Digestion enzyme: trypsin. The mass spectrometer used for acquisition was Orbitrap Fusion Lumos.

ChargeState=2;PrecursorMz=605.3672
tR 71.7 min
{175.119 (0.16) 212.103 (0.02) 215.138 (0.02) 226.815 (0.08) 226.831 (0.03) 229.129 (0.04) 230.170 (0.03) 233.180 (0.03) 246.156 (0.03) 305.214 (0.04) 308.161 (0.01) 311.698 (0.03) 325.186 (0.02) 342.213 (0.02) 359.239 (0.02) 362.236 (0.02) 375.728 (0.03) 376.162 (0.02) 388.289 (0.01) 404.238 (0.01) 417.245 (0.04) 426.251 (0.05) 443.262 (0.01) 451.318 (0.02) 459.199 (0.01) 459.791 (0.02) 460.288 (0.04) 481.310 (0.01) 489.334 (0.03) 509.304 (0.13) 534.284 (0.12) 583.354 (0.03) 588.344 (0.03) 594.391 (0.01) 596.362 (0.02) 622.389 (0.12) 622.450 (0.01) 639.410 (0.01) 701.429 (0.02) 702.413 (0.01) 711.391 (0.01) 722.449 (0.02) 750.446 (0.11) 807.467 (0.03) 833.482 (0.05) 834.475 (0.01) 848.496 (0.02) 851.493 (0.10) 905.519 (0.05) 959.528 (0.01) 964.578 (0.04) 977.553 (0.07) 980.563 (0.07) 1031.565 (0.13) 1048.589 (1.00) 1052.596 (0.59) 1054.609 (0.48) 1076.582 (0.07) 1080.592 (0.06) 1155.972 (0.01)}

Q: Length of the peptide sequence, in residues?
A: 8 amino acid residues.

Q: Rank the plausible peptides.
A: {"[TMTpro]-GFLQTLAR": "99%"}

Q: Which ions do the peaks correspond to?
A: 175.12 (y1) | 229.13 (y2-NH3) | 246.16 (y2) | 305.21 (intact tag) | 342.21 (y3-NH3) | 359.24 (y3) | 362.24 (b1) | 443.26 (y4-NH3) | 460.29 (y4) | 481.31 (a2) | 509.30 (b2) | 588.34 (y5) | 594.39 (a3) | 596.36 (precursor-H2O(2+)) | 622.39 (b3) | 701.43 (y6) | 722.45 (a4) | 750.45 (b4) | 833.48 (b5-H2O) | 848.50 (y7) | 851.49 (b5) | 964.58 (b6)

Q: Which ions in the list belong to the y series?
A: y1, y2, y3, y4, y5, y6 and y7.

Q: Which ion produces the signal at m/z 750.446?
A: Peak at m/z 750.446, assigned b4: the first 4 residues (GFLQ), charge 1+.